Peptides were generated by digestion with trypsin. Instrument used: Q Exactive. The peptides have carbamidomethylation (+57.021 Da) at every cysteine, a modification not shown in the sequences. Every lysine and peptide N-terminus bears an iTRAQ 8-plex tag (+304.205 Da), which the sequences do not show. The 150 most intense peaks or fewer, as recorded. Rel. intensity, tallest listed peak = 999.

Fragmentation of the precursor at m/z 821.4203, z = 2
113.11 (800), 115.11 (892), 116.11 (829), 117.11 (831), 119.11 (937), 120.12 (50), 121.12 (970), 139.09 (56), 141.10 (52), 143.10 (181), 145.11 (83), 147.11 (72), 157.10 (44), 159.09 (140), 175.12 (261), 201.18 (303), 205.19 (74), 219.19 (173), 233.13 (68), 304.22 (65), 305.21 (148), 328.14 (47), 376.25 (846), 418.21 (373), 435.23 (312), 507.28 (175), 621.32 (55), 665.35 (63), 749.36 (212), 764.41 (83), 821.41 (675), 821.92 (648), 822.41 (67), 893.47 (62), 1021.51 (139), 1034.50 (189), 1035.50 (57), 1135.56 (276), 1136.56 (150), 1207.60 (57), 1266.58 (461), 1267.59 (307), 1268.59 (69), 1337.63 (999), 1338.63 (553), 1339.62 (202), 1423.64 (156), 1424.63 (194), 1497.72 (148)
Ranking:
#1 AMTGVEQWPYR [secure]
PTMs: only the fixed ones
Molecular formula: C67[13C]7H112N19[15N]O20S
Theoretical neutral mass: 1640.8288 Da
Error: -1.7 ppm
Order not shown by the fragments: P9-Y10
Peak annotations:
tag reporter: 113.11
tag reporter: 115.11
tag reporter: 116.11
tag reporter: 117.11
tag reporter: 119.11
tag reporter: 120.12
tag reporter: 121.12
internal-GV: 157.10
immonium W: 159.09
y(1): 175.12
whole tag: 305.21
b(1): 376.25
y(3)-NH3: 418.21
y(3): 435.23
b(2): 507.28
y(4): 621.32
b(4): 665.35
y(5): 749.36
b(5): 764.41
prec++: 821.41
prec++ isotope: 821.92
b(6): 893.47
b(7): 1021.51
y(8): 1034.50
y(8) isotope: 1035.50
b(8): 1207.60
y(10): 1266.58
y(10) isotope: 1267.59
y(10) 2nd isotope: 1268.59